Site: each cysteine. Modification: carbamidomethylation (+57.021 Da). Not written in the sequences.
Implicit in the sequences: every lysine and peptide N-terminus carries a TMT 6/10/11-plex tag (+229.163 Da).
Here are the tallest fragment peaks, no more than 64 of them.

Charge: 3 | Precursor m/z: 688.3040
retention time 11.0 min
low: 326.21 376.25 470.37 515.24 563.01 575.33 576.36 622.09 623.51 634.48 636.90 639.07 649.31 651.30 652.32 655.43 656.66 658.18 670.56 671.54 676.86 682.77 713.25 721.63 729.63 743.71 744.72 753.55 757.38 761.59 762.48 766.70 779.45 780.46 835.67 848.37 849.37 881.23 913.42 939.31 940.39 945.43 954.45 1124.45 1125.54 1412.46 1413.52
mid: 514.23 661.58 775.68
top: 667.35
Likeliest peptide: SEELCM[+15.9949]ECQHPNQR
P(correct): 0.99
PTMs: oxidation on M6
Molecular formula: C78[13C]4H132N25[15N]O30S3
Calculated monoisotopic mass: 2061.8869 Da
Bond coverage: 5 of 13
Source protein: Tumor necrosis factor alpha-induced protein 3 (TNFAIP3, P21580)
Taxon: Homo sapiens
Measured neutral mass: 2061.890 Da
Interpreted peaks:
y7++ 470.37
y4 514.23
y4 M+1 515.24
b3 575.33
y5 651.30
b10++ 775.68
b5 848.37

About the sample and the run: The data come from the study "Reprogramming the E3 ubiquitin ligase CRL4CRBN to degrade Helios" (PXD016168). Organism of origin: Homo sapiens. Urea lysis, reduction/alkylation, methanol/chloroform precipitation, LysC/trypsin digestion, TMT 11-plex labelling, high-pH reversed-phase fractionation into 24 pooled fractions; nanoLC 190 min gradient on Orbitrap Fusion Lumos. Sample conditions: run type: fraction series; strain: Jurkat; material: cells; health: T-cell acute lymphoblastic leukemia cell line; time: 4 hours; tmt channels: vehicle (DMSO) x3, ALV1 1 µM, ALV2 1 µM; fraction: 2. Digestion protease: trypsin. Setup: Orbitrap Fusion Lumos, CID. Low-resolution MS/MS; allow 0.5 m/z on fragment masses.